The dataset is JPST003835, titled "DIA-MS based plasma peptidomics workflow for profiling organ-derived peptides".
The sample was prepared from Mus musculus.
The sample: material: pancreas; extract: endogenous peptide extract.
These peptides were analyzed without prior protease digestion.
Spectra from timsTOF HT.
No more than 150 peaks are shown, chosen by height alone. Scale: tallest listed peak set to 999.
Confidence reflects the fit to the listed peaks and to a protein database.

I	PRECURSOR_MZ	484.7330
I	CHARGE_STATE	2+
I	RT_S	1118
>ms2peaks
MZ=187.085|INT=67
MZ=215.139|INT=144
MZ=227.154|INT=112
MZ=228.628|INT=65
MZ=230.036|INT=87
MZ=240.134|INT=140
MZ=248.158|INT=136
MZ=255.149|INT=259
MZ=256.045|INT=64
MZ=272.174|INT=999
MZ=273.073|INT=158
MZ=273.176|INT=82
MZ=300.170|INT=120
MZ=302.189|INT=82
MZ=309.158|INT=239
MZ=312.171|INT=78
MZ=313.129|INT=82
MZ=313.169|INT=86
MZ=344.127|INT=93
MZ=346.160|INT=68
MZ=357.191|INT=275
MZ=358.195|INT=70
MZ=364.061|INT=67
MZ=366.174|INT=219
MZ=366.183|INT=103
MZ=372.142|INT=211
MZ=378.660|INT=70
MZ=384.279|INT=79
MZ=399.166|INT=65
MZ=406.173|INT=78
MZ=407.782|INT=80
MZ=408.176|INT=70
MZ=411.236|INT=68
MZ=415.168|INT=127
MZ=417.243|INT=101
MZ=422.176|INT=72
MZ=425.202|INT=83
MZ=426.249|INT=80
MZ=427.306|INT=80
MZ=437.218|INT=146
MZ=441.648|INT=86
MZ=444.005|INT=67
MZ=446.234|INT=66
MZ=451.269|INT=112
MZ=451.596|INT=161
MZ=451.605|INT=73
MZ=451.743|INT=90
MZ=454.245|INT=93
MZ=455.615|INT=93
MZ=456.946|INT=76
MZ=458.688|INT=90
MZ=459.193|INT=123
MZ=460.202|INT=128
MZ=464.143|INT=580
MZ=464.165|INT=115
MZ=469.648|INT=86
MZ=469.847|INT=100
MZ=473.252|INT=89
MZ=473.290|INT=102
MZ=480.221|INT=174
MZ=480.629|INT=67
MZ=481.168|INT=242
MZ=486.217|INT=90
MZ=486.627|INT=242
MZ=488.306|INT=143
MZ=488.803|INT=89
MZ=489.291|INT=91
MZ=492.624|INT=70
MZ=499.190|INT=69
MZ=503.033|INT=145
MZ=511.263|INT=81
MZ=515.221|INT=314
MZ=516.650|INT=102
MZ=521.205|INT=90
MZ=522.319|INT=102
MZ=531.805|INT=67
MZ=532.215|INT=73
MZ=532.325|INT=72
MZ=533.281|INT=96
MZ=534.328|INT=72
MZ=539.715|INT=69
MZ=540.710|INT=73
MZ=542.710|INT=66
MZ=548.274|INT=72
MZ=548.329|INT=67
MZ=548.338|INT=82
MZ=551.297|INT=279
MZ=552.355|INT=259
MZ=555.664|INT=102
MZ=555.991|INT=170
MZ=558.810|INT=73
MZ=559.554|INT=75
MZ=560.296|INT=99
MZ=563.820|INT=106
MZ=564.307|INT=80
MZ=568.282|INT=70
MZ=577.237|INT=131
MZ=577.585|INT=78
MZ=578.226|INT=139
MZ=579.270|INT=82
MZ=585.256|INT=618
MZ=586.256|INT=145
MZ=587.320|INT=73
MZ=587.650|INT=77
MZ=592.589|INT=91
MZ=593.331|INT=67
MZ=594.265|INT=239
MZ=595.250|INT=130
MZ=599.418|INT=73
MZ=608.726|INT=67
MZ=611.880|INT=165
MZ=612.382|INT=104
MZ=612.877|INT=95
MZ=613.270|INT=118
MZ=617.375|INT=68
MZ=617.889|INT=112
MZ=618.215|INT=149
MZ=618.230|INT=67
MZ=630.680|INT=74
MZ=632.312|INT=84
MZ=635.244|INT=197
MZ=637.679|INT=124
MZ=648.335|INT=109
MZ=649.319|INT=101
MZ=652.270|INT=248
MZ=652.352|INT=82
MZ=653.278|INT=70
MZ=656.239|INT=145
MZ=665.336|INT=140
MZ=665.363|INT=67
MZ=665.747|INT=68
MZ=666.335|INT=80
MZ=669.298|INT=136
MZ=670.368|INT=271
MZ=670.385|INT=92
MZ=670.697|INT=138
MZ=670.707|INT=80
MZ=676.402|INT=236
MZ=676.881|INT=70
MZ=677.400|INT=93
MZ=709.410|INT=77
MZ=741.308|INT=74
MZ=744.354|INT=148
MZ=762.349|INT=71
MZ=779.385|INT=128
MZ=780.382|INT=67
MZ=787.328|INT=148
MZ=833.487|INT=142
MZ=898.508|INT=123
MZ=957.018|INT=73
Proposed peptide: WIGPPNNNG (0.99)
Monoisotopic mass: 967.4512 Da
Precursor error: +0.3 ppm
Share of listed intensity explained: 19%
Backbone bonds with an ion: 6 of 8
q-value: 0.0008
Stretches of unproven order: W1-I2, N8-G9
Annotation:
272.174	a2
273.176	a2 13C
300.170	b2
357.191	b3
358.195	b3 13C
426.249	a4
454.245	b4
515.221	y5
533.281	b5-H2O
551.297	b5
595.250	y6-NH3
652.270	y7-NH3
653.278	y7-NH3 13C
665.336	b6
666.335	b6 13C
669.298	y7
762.349	b7-NH3
779.385	b7
780.382	b7 13C